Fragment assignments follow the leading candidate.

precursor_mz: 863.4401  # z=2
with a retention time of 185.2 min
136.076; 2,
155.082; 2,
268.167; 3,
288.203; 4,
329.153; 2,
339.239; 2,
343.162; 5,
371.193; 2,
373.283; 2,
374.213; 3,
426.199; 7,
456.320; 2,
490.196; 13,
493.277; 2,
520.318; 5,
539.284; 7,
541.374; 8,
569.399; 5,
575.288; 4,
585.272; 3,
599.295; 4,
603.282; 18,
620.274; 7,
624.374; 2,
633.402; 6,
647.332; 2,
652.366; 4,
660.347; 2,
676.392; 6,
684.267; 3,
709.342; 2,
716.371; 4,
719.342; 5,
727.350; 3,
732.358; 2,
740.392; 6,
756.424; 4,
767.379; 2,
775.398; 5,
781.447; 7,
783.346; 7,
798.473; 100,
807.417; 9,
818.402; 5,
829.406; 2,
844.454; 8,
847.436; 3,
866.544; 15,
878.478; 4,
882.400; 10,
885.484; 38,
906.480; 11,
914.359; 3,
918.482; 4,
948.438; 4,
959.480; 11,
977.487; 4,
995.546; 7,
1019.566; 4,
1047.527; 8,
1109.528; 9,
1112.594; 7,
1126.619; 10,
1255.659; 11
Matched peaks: 541.37 is y_5 | 866.54 is y_8 | 1126.62 is y_10 | 1255.66 is y_11 | 343.16 is b_4
Top candidate: DGVAQEMEPIDPLALK (90%)
Theoretical neutral mass: 1724.8655 Da
Error: +0.1 ppm
Matched intensity: 10%
Bond coverage: 5 of 15
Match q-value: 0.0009

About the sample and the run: The study covers Homo sapiens and Toxoplasma gondii RH. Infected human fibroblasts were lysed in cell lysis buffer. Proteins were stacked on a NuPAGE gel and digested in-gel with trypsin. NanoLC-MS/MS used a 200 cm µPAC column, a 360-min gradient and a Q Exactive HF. Experimental condition: strain: RH AP2XII-1 mAID / AP2XI-2 mAID; material: infected human foreskin fibroblast cells; genotype: AP2XII-1 and AP2XI-2 conditional double knockdown (auxin-inducible degron); treatment: indole-3-acetic acid (AP2 depletion); time: 48 h; medium: DMEM with 10% fetal bovine serum. enzyme=trypsin. Source instrument: Q Exactive HF.